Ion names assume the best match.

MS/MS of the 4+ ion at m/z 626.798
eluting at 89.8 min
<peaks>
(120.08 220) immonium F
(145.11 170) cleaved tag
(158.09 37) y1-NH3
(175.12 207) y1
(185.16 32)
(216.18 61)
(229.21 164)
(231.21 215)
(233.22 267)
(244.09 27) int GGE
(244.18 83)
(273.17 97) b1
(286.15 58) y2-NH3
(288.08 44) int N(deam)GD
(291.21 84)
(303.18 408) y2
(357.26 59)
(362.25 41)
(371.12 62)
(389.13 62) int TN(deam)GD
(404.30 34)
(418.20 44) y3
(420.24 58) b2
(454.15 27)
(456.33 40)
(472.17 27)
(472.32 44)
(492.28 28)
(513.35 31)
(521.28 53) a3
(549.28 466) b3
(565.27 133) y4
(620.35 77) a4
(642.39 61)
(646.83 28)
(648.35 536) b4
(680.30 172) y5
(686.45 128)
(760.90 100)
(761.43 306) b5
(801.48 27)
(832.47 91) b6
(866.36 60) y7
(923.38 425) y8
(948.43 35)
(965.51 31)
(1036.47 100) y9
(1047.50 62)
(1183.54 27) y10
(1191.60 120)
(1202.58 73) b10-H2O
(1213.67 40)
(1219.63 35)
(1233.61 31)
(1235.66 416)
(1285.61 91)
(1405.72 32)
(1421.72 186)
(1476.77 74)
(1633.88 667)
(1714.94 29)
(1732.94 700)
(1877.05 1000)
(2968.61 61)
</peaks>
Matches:
#1 (itraq4)-QFEVLATN(deam)GDTFLGGEDFDQR 90%
Modified residues: an iTRAQ 4-plex tag on the N-terminus and deamidation on N8
Calculated monoisotopic mass: 2503.1625 Da
Bonds covered: 15 of 20
Protein match: Chaperone protein DnaK (dnaK, Q5F6W5)
Protein positions: 216-236

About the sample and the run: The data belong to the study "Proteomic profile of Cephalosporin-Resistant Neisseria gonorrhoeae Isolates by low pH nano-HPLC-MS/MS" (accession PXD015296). Sample species: Neisseria gonorrhoeae. The sample: material: cells; medium: GC agar; time: 20 h growth; extract: whole-cell lysate, tryptic peptides; itraq channels: reference strain ATCC 49226 (114) and three cephalosporin-resistant clinical isolates (115, 116, 117). Proteolytic enzyme: trypsin. Measured on Q Exactive.